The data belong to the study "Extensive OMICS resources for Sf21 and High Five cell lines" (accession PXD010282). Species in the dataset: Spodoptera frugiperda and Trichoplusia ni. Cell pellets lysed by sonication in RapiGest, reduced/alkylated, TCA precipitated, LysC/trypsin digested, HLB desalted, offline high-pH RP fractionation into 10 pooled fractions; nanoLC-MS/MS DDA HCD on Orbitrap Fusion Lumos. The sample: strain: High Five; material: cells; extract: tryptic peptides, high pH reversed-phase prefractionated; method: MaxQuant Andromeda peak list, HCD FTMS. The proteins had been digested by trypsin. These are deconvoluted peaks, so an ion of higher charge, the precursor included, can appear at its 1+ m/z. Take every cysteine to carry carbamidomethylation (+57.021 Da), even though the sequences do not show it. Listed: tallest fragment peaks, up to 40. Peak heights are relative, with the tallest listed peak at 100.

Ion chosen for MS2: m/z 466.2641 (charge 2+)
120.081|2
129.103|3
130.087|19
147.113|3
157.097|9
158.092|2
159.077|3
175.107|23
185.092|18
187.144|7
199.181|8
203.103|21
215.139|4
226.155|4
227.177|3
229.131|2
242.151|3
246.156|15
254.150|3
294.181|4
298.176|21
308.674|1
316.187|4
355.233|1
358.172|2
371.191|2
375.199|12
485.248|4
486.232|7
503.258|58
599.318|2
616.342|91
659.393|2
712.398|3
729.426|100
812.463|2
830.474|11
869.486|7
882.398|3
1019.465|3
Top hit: TTLLQEAR (prob. 0.99)
Elemental formula: C39H70N12O14 | Calculated monoisotopic mass: 930.5134 Da | Precursor mass error: +0.2 ppm | Bonds covered: 6 of 7 | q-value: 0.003 | Measured neutral mass: 930.514 Da
Interpreted peaks:
120.081|2 = unknown
129.103|3 = unknown
130.087|19 = unknown
147.113|3 = unknown
157.097|9 = unknown
158.092|2 = y1-NH3
159.077|3 = unknown
175.107|23 = a2
185.092|18 = b2-H2O
187.144|7 = int. TL-CO
199.181|8 = int. LL-CO
203.103|21 = b2
215.139|4 = int. TL
226.155|4 = unknown
227.177|3 = int. LL
229.131|2 = y2-NH3
242.151|3 = int. LQ
246.156|15 = y2
254.150|3 = unknown
294.181|4 = unknown
298.176|21 = b3-H2O
308.674|1 = y5²⁺
316.187|4 = b3
355.233|1 = int. LLQ
358.172|2 = y3-NH3
371.191|2 = int. LQE
375.199|12 = y3
485.248|4 = y4-H2O
486.232|7 = y4-NH3
503.258|58 = y4
599.318|2 = y5-NH3
616.342|91 = y5
659.393|2 = unknown
712.398|3 = y6-NH3
729.426|100 = y6
812.463|2 = y7-H2O
830.474|11 = y7
869.486|7 = unknown
882.398|3 = unknown
1019.465|3 = unknown